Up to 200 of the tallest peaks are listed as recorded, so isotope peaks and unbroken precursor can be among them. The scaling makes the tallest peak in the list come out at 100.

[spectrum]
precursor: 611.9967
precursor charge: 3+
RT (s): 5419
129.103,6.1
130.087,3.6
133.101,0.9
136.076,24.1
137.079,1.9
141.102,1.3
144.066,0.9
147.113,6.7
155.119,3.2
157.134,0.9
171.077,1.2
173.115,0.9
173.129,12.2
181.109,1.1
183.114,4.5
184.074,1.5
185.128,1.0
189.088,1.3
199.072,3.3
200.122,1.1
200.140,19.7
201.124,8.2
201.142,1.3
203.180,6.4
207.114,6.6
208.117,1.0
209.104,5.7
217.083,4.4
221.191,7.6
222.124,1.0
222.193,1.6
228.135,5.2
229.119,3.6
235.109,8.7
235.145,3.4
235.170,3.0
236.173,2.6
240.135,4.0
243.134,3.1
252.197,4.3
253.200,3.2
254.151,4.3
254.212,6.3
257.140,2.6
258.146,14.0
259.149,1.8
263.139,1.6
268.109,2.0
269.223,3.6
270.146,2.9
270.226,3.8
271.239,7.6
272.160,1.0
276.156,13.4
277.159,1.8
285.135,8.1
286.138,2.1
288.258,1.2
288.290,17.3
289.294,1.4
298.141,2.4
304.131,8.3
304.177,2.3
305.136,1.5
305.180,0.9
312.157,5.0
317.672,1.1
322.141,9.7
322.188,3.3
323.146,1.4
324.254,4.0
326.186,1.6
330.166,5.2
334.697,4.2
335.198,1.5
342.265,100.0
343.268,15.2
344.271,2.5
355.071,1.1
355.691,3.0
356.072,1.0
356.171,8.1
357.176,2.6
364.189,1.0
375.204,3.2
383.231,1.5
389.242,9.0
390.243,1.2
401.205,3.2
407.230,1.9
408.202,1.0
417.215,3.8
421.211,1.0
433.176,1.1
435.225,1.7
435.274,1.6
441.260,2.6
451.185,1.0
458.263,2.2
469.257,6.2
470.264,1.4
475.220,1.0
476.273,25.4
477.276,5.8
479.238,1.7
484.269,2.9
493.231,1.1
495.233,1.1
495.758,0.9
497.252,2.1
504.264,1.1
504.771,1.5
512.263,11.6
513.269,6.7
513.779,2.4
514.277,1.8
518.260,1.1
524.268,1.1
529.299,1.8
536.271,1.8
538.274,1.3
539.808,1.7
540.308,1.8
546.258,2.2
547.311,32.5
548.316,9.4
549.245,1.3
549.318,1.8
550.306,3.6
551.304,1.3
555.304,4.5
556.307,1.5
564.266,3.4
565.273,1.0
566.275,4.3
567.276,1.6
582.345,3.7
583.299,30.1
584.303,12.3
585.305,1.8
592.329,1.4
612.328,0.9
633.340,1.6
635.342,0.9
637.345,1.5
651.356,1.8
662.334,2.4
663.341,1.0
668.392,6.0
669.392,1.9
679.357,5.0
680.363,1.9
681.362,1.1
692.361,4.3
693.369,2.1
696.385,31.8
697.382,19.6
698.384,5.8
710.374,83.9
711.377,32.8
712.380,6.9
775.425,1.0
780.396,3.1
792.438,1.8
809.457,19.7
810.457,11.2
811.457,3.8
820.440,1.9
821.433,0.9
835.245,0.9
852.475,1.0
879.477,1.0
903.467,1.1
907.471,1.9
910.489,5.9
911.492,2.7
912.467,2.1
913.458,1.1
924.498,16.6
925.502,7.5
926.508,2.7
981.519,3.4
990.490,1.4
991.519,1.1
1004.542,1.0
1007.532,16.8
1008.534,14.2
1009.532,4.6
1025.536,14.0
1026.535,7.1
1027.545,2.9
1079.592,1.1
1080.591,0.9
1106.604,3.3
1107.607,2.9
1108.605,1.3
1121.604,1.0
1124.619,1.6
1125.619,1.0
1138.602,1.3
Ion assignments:
y1 +K 147.113
y2 +E 276.156
y3 +L 389.242
y4 +S 476.273
y5 +A 547.311
y6 +Y 710.374
y6²⁺ 355.691
y8 +TV 910.489
y10 +LD 1138.602
b2 +NL 228.135
b3 +F 375.204
b4 +H 512.263
b5 +A 583.299
b6 +I 696.385
b8 +LD 924.498
b9 +T 1025.536
b10 +V 1124.619
y1-H2O 129.103
y1-NH3 130.087
y2-H2O 258.146
y4-H2O 458.263
y5-H2O 529.299
y6-H2O 692.361
b4-NH3 495.233
b5-NH3 566.275
b6-NH3 679.357
b7-NH3 792.438
b8-NH3 907.471
b9-H2O 1007.532
b10-H2O 1106.604
b11-H2O²⁺ 635.342
a2 200.140
a4 484.269
a5 555.304
a6 668.392
internal AI-CO 157.134
internal TV-CO 173.129
internal HA-CO 181.109
internal TV-H2O 183.114
internal AI 185.128
internal DT-CO 189.088
internal DT-H2O 199.072
internal TV 201.124
internal YA-CO 207.114
internal HA 209.104
internal DT 217.083
internal LD 229.119
internal YA 235.109
internal VY-CO 235.145
internal LE 243.134
internal ASL-H2O 254.151
internal FH-CO 257.140
internal VY 263.139
internal ASL 272.160
internal FH 285.135
internal YAS-H2O 304.131
internal LDT-H2O 312.157
internal YAS 322.141
internal HAI 322.188
internal LDT 330.166
internal FHA 356.171
internal TVY 364.189
internal ASLE 401.205
internal VYAS 421.211
internal TVYA 435.225
internal HAIL 435.274
internal LFHA 469.257
imm Y 136.076
imm Y isotope 137.079
a2 isotope 201.142
internal YA-CO isotope 208.117
y2-H2O isotope 259.149
y2 isotope 277.159
internal FH isotope 286.138
internal YAS-H2O isotope 305.136
internal YAS isotope 323.146
internal FHA isotope 357.176
y3 isotope 390.243
internal LFHA isotope 470.264
y4 isotope 477.276
b4 isotope 513.269
b4 2nd isotope 514.277
y5 isotope 548.316
y5 2nd isotope 549.318
a5 isotope 556.307
b5-NH3 isotope 567.276
b5 isotope 584.303
b5 2nd isotope 585.305
a6 isotope 669.392
b6-NH3 isotope 680.363
b6-NH3 2nd isotope 681.362
y6-H2O isotope 693.369
y6 isotope 711.377
y6 2nd isotope 712.380
y8 isotope 911.492
b8 isotope 925.502
b8 2nd isotope 926.508
b9-H2O isotope 1008.534
b9-H2O 2nd isotope 1009.532
b9 isotope 1026.535
b9 2nd isotope 1027.545
b10-H2O isotope 1107.607
b10-H2O 2nd isotope 1108.605
b10 isotope 1125.619
Top candidate: NLFHAILDTVYASLEK - firm, 99%
Chemical formula: C85H132N20O25
Calculated monoisotopic mass: 1832.9672 Da
Bond coverage: 13 of 15
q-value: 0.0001
Measured neutral mass: 1832.968 Da
Residues whose order the peaks leave open: N1-L2, L7-D8

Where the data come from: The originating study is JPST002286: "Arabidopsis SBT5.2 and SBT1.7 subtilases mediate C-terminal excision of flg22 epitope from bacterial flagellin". Recorded for this sample: organism: Arabidopsis thaliana; strain: Columbia; material: submerged culture medium; genotype: wild type; medium: B5 liquid medium with 1% sucrose; extract: Lys-C/trypsin digest. Proteins were cut into peptides with trypsin. Measured on Q Exactive (HCD).